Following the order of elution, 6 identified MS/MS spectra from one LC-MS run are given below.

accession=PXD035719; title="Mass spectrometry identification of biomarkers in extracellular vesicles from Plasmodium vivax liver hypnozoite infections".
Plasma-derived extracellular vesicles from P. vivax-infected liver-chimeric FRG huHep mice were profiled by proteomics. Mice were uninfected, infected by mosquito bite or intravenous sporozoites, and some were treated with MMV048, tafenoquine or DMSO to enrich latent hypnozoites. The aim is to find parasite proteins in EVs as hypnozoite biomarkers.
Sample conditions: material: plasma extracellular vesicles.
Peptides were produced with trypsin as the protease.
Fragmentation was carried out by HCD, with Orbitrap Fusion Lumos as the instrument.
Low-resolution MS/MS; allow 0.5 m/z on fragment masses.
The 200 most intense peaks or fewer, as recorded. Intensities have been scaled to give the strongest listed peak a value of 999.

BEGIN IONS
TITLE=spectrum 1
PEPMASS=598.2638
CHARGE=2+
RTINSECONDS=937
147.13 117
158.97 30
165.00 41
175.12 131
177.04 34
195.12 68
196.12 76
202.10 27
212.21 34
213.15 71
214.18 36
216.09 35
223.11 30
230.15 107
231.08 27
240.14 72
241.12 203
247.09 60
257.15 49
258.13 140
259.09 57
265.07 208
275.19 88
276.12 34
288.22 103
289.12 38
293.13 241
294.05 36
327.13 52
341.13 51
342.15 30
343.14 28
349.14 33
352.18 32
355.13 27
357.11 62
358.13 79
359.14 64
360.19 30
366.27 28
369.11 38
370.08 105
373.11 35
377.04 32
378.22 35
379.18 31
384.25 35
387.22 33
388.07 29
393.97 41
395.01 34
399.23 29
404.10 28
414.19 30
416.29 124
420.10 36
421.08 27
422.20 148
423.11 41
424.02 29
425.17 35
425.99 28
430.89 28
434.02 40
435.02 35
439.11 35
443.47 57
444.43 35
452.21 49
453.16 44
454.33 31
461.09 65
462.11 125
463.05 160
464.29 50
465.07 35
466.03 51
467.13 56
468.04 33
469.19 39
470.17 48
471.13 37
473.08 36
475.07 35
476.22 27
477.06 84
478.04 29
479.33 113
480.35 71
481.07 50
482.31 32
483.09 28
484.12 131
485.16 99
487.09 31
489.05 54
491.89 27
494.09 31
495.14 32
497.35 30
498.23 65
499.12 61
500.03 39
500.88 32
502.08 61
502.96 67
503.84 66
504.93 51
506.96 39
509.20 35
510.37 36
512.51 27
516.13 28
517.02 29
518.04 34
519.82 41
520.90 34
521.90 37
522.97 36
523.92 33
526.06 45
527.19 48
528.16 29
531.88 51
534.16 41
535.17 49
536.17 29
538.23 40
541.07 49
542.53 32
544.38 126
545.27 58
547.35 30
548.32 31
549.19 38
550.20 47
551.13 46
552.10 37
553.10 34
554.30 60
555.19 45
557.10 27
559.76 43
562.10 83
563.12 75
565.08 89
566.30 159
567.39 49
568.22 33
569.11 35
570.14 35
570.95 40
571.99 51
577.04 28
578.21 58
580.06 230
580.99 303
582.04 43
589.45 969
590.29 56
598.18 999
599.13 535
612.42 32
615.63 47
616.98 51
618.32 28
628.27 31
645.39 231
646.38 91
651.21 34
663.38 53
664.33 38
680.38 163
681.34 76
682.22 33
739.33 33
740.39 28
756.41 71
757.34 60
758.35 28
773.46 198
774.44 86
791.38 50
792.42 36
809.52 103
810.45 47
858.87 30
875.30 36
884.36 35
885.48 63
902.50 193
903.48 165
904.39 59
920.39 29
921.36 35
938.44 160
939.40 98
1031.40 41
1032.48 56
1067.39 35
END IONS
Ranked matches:
1) QEEENSGFQK: 99%
Mods: none
Elemental formula: C49H74N14O21
Calculated monoisotopic mass: 1194.5153 Da
Matched intensity: 22%
Neutral mass: 1194.513 Da
Marked peaks:
* 147.13 = y1
* 275.19 = y2
* 422.20 = y3
* 479.33 = y4
* 566.30 = y5
* 680.38 = y6
* 809.52 = y7
* 938.44 = y8
* 258.13 = b2
* 387.22 = b3
* 548.32 = y5-H2O
* 240.14 = b2-H2O
* 241.12 = b2-NH3
* 369.11 = b3-H2O
* 370.08 = b3-NH3
* 498.23 = b4-H2O
* 1031.40 = b9-H2O
* 230.15 = a2
* 589.45 = p-H2O^2
* 423.11 = y3 isotope
* 567.39 = y5 isotope
* 681.34 = y6 isotope
* 810.45 = y7 isotope
* 939.40 = y8 isotope

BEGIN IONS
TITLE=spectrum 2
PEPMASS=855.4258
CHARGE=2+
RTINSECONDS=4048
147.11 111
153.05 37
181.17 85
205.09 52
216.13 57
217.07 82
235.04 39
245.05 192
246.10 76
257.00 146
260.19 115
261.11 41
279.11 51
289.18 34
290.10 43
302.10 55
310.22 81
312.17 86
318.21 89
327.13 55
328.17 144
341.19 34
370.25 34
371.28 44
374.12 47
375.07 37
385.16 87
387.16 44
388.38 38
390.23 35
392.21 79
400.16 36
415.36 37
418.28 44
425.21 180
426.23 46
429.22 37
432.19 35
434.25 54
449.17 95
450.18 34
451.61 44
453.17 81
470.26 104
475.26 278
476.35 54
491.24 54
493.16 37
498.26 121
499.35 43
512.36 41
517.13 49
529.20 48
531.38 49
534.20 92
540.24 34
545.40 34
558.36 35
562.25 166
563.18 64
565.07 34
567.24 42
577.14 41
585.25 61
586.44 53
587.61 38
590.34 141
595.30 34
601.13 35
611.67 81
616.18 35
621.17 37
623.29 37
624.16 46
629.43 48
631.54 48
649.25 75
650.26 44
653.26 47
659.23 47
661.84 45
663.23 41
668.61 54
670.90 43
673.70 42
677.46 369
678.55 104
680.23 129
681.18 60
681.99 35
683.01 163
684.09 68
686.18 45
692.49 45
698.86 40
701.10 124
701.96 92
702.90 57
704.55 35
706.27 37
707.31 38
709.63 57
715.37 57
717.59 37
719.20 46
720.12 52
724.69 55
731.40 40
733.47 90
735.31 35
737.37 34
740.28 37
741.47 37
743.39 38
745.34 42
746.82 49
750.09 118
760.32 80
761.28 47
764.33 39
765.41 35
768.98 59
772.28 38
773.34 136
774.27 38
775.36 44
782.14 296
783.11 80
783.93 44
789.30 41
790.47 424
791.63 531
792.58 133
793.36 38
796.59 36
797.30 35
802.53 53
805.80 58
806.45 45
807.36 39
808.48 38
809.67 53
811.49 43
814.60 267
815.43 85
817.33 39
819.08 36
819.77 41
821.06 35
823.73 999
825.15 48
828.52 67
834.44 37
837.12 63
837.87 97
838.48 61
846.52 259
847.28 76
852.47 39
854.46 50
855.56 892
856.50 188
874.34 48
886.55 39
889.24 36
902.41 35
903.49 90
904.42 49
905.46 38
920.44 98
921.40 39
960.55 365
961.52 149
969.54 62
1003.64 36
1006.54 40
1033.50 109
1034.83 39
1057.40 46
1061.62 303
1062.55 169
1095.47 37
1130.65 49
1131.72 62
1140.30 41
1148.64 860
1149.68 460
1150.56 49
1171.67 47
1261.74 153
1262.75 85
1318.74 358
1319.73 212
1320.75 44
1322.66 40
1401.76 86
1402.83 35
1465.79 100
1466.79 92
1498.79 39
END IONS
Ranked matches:
1) M[+15.9949]PM[+15.9949]GLSTGIISDSQIK: 99%
Mods: oxidation on M1 and oxidation on M3
Elemental formula: C71H124N18O26S2
Calculated monoisotopic mass: 1708.8376 Da
Matched intensity: 39%
Neutral mass: 1708.837 Da
Marked peaks:
* 147.11 = y1
* 260.19 = y2
* 475.26 = y4
* 590.34 = y5
* 677.46 = y6
* 790.47 = y7
* 903.49 = y8
* 960.55 = y9
* 1061.62 = y10
* 1148.64 = y11
* 1261.74 = y12
* 1318.74 = y13
* 1465.79 = y14
* 733.47 = y14^2
* 782.14 = y15^2
* 245.05 = b2
* 392.21 = b3
* 449.17 = b4
* 562.25 = b5
* 649.25 = b6
* 920.44 = b9
* 1033.50 = b10
* 1322.66 = b13
* 370.25 = y3-H2O
* 371.28 = y3-NH3
* 886.55 = y8-NH3
* 1130.65 = y11-H2O
* 374.12 = b3-H2O
* 789.30 = b8-H2O
* 902.41 = b9-H2O
* 217.07 = a2
* 534.20 = a5
* 846.52 = p-H2O^2
* 450.18 = b4 isotope
* 476.35 = y4 isotope
* 563.18 = b5 isotope
* 678.55 = y6 isotope
* 904.42 = y8 isotope
* 921.40 = b9 isotope
* 961.52 = y9 isotope
* 1062.55 = y10 isotope
* 1149.68 = y11 isotope
* 1262.75 = y12 isotope
* 1319.73 = y13 isotope
* 1466.79 = y14 isotope

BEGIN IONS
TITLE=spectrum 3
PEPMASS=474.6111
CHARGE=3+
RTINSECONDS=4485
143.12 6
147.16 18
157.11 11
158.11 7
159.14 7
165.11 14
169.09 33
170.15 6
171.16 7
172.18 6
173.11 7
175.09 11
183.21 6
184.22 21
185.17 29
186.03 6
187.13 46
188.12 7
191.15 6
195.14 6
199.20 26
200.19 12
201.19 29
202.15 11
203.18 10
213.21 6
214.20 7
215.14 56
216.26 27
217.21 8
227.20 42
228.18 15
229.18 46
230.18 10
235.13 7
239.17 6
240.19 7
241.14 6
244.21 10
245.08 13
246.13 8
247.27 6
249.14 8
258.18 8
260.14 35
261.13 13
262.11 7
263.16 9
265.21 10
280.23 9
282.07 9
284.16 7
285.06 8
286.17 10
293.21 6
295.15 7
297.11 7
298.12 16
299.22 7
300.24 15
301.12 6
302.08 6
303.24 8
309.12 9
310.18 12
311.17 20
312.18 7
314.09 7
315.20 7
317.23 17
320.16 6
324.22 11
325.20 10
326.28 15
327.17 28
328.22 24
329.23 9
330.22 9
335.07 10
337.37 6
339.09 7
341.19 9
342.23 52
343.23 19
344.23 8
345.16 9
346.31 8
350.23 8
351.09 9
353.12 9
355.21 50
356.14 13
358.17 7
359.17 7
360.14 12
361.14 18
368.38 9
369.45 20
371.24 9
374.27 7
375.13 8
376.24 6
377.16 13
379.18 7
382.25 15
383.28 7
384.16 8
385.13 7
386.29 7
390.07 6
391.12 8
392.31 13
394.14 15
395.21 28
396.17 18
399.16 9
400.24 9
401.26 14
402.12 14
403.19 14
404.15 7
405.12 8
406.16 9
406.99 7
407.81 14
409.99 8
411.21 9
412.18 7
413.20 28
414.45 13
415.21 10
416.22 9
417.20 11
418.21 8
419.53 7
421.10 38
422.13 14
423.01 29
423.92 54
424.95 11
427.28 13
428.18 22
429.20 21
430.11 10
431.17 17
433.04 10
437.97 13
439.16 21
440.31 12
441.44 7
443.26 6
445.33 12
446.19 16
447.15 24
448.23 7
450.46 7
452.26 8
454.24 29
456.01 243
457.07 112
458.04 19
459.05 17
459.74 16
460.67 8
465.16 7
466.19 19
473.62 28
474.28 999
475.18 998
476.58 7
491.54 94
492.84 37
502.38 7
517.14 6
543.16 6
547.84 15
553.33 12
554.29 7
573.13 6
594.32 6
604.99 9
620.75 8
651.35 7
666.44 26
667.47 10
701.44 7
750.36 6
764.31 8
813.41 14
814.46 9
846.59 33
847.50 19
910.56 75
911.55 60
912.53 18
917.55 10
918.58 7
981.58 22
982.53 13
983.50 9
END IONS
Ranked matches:
1) VDLLAPM[+15.9949]IVHGIK: 99%
Mods: oxidation on M7
Elemental formula: C65H112N16O17S
Calculated monoisotopic mass: 1420.8112 Da
Matched intensity: 13%
Neutral mass: 1420.811 Da
Marked peaks:
* 147.16 = y1
* 260.14 = y2
* 317.23 = y3
* 454.24 = y4
* 666.44 = y6
* 910.56 = y8
* 456.01 = y8^2
* 981.58 = y9
* 491.54 = y9^2
* 215.14 = b2
* 187.13 = a2
* 667.47 = y6 isotope
* 982.53 = y9 isotope

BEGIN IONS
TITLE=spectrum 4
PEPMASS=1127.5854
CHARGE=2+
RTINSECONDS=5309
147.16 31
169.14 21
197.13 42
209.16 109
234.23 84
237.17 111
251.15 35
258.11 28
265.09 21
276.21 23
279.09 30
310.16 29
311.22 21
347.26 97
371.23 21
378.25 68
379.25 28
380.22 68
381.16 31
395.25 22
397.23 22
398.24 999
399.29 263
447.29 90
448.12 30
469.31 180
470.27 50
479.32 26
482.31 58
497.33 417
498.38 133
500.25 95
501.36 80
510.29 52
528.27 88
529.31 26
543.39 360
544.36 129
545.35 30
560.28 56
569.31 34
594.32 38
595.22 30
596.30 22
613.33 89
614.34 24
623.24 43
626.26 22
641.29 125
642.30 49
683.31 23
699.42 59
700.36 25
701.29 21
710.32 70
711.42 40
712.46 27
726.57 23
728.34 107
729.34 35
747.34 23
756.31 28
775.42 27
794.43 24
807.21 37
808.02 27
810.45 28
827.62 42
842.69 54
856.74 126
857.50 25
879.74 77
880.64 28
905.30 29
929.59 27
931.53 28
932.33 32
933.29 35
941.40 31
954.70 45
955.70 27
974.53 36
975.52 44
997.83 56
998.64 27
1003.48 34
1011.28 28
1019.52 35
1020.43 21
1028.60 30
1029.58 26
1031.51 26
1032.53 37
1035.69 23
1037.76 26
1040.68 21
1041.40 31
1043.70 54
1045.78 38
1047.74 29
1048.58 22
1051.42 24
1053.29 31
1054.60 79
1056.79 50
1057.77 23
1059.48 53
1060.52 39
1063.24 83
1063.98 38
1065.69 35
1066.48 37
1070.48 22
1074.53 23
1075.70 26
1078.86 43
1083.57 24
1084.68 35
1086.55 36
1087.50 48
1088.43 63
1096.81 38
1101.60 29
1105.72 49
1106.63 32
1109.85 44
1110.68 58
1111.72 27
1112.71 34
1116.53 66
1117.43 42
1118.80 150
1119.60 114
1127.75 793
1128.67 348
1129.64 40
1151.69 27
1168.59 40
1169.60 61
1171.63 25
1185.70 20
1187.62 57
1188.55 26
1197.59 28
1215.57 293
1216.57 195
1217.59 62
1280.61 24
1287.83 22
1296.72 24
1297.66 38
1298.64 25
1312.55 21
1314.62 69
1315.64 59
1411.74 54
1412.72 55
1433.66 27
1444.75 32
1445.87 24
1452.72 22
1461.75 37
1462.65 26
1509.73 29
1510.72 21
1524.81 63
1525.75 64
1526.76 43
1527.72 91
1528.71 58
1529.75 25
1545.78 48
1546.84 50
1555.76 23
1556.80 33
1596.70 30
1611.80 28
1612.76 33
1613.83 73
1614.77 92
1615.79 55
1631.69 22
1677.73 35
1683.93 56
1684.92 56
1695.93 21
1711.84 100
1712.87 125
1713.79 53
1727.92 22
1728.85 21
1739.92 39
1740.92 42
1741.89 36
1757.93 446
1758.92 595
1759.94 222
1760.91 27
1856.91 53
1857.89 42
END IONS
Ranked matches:
1) FLHVPDTFEGHFQGVPVISK: 99%
Mods: none
Elemental formula: C107H156N26O28
Calculated monoisotopic mass: 2253.1582 Da
Matched intensity: 38%
Neutral mass: 2253.156 Da
Marked peaks:
* 147.16 = y1
* 234.23 = y2
* 347.26 = y3
* 543.39 = y5
* 699.42 = y7
* 827.62 = y8
* 974.53 = y9
* 1168.59 = y11
* 1297.66 = y12
* 1444.75 = y13
* 1545.78 = y14
* 1757.93 = y16
* 1856.91 = y17
* 398.24 = b3
* 497.33 = b4
* 594.32 = b5
* 1086.55 = b9
* 1280.61 = b11
* 1555.76 = b13
* 1612.76 = b14
* 1711.84 = b15
* 856.74 = b15^2
* 1151.69 = y11-NH3
* 1739.92 = y16-H2O
* 380.22 = b3-H2O
* 479.32 = b4-H2O
* 469.31 = a4
* 1527.72 = a13 or y14-H2O
* 1118.80 = p-H2O^2
* 399.29 = b3 isotope
* 498.38 = b4 isotope
* 544.36 = y5 isotope
* 700.36 = y7 isotope
* 1298.64 = y12 isotope
* 1445.87 = y13 isotope
* 1546.84 = y14 isotope
* 1712.87 = b15 isotope
* 1758.92 = y16 isotope
* 1857.89 = y17 isotope

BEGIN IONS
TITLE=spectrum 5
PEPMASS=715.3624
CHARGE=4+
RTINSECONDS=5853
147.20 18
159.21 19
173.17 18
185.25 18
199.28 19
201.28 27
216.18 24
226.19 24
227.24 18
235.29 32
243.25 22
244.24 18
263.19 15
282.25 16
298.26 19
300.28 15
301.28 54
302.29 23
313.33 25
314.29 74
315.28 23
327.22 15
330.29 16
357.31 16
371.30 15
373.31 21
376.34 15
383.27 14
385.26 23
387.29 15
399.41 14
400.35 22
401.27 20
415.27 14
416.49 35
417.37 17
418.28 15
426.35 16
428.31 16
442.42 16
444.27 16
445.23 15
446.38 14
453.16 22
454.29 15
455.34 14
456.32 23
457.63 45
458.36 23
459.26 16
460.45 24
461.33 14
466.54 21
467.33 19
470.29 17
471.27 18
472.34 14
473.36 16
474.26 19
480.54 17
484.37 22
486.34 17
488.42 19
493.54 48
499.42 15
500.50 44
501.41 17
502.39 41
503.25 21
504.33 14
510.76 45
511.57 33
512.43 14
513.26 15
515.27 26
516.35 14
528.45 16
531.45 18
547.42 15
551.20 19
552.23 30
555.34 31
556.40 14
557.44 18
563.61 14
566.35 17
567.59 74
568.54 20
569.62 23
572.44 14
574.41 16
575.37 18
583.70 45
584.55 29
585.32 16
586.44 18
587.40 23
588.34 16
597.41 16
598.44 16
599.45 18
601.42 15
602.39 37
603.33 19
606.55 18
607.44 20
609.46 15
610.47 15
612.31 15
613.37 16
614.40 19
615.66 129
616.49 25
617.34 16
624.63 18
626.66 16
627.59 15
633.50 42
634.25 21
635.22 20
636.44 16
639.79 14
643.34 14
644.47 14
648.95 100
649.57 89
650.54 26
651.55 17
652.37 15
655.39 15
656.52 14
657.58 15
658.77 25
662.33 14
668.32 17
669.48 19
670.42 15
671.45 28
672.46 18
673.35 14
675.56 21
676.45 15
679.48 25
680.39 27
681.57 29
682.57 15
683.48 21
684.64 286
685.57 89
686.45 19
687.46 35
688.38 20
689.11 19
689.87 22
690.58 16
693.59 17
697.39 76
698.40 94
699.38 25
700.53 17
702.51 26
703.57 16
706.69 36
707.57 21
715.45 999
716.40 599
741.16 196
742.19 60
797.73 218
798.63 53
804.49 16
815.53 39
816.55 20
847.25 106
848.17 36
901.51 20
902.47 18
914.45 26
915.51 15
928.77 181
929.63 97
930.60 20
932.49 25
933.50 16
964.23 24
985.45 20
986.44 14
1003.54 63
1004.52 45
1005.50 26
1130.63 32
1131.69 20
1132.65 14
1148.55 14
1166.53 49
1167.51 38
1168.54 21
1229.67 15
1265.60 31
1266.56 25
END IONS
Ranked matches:
1) APSAEVEM[+15.9949]TAYVLLAYLTSESSRPTR: 99%
Mods: oxidation on M8
Elemental formula: C124H200N32O43S
Calculated monoisotopic mass: 2857.4168 Da
Matched intensity: 23%
Neutral mass: 2857.420 Da
Marked peaks:
* 373.31 = y3
* 460.45 = y8^2
* 567.59 = y10^2
* 648.95 = y11^2
* 741.16 = y13^2
* 797.73 = y14^2
* 847.25 = y15^2
* 928.77 = y16^2
* 964.23 = y17^2
* 327.22 = b4
* 456.32 = b5
* 555.34 = b6
* 932.49 = b9
* 1003.54 = b10
* 1166.53 = b11
* 1265.60 = b12
* 815.53 = y7-NH3
* 914.45 = b9-H2O
* 684.64 = y12^2 or b7
* 556.40 = b6 isotope
* 816.55 = y7-NH3 isotope
* 915.51 = b9-H2O isotope
* 933.50 = b9 isotope
* 1004.52 = b10 isotope
* 1167.51 = b11 isotope
* 1266.56 = b12 isotope

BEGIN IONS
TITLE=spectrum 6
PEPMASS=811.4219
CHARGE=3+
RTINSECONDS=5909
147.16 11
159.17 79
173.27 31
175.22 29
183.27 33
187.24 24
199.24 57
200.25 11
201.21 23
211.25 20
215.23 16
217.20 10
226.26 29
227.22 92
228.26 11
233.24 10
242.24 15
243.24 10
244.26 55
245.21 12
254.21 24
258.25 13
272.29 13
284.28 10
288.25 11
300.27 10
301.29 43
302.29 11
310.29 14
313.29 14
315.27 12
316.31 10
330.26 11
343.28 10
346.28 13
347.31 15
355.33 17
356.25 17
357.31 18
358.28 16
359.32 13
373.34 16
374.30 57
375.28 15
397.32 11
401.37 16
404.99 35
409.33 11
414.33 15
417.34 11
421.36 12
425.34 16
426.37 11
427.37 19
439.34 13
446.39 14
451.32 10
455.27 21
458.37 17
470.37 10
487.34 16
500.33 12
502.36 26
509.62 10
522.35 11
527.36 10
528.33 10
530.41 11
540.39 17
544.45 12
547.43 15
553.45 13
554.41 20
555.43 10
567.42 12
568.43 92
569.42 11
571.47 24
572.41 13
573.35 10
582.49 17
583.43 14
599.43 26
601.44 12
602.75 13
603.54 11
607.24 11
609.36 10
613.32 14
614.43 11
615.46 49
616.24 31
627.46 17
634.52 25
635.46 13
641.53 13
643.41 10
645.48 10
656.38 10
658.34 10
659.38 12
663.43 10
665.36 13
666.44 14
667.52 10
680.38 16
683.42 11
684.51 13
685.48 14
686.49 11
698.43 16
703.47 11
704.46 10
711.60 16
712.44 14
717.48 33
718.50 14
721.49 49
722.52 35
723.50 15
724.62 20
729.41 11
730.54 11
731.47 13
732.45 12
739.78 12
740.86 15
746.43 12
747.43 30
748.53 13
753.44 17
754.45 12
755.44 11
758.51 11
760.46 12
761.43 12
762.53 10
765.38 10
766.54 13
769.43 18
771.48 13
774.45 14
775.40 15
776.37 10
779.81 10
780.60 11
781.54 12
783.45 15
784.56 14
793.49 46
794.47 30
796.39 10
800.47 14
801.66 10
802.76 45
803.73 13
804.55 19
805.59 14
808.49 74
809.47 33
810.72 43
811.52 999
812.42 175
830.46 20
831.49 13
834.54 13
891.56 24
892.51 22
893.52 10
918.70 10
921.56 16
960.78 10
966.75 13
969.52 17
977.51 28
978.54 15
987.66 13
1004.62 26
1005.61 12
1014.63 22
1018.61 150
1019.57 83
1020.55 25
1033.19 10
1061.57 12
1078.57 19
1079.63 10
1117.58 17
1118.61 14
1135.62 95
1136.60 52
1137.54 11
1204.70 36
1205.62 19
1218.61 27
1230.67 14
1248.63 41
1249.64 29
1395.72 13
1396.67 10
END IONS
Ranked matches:
1) TIDQILSSELQWPLPEMYLR: 99%
Mods: none
Elemental formula: C111H174N26O33S
Calculated monoisotopic mass: 2431.2457 Da
Matched intensity: 14%
Neutral mass: 2431.244 Da
Marked peaks:
* 175.22 = y1
* 288.25 = y2
* 451.32 = y3
* 582.49 = y4
* 711.60 = y5
* 808.49 = y6
* 921.56 = y7
* 1018.61 = y8
* 1204.70 = y9
* 215.23 = b2
* 330.26 = b3
* 458.37 = b4
* 571.47 = b5
* 684.51 = b6
* 771.48 = b7
* 987.66 = b9
* 753.44 = b7-H2O
* 969.52 = b9-H2O
* 187.24 = a2
* 159.17 = imm W
* 809.47 = y6 isotope
* 1019.57 = y8 isotope
* 1205.62 = y9 isotope